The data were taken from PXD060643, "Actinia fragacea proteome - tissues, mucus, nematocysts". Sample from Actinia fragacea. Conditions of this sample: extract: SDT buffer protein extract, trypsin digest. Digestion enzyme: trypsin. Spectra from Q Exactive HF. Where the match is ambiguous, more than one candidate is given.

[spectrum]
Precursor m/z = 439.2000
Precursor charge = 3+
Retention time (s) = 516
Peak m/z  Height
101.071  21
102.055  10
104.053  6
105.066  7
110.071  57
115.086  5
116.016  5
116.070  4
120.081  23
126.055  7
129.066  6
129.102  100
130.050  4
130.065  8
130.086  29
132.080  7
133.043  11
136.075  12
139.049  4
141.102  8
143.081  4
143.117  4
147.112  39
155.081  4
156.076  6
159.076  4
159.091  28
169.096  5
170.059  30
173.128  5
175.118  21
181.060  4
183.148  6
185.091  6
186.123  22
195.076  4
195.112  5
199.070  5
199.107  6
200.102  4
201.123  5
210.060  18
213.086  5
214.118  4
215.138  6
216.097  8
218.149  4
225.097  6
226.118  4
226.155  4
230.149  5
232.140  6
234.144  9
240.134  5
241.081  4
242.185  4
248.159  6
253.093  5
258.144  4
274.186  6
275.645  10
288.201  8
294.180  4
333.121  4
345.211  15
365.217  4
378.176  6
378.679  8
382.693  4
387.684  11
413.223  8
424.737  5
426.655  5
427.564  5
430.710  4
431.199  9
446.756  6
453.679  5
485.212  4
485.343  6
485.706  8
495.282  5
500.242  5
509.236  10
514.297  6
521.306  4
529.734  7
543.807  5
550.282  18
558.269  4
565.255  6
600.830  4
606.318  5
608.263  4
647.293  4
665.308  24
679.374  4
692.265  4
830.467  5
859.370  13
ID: WAAQGGHTEC(cam)AK
Assignment confidence: near certain, 99%
Precursor mass error: +0.5 ppm | Share of listed intensity explained: 37% | Bond coverage: 7 of 11 | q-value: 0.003 | Protein: Osteoclast-stimulating factor 1 (LOC116295876, A0A6P8I444) | Protein positions: 117-128 | Measured neutral mass: 1314.578 Da | Peptide ends: one end was not made by the enzyme | Stretches of unproven order: A3-Q4, G5-H7, T8-E9
Peak assignments: 147.11 y1, 218.15 y2, 378.18 y3, 608.26 y5, 859.37 y8, 529.73 y10++, 565.26 y11++, 129.10 y1-H2O, 130.09 y1-NH3, 201.12 y2-NH3, 485.21 y9-H2O++, 485.71 y9-NH3++, 101.07 Q immonium, 102.06 E immonium, 110.07 H immonium, 133.04 C(cam) immonium, 159.09 W immonium